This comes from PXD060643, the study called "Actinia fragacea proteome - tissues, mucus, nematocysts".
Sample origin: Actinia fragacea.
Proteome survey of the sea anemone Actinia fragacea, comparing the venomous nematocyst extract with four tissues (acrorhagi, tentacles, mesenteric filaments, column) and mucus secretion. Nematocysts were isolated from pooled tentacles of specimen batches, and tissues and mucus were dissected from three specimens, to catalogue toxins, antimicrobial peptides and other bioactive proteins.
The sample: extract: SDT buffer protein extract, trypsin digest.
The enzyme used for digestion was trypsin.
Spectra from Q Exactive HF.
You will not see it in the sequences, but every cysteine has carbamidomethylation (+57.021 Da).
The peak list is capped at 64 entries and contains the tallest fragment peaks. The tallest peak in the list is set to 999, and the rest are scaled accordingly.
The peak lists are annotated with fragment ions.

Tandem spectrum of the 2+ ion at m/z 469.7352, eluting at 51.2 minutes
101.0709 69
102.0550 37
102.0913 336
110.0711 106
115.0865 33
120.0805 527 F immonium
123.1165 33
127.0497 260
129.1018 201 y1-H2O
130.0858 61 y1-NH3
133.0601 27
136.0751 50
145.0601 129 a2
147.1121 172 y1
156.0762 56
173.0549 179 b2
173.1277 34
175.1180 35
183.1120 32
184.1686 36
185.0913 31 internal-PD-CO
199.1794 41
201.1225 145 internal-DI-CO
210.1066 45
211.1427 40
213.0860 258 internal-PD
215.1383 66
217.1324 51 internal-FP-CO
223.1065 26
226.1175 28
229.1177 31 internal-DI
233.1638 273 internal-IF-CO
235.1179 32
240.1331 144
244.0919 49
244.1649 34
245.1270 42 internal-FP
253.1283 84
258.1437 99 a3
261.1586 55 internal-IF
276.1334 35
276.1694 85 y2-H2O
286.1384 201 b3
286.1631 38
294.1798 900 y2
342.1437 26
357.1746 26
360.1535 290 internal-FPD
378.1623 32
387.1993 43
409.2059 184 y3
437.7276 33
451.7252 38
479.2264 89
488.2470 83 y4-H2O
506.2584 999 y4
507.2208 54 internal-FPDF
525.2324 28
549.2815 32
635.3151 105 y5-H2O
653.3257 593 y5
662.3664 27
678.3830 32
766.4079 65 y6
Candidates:
  GDIFPDFK - 99%
Calculated monoisotopic mass: 937.4545 Da
Precursor error: +1.4 ppm
From protein: Peroxiredoxin-6-like (LOC116304834, A0A6P8IU89)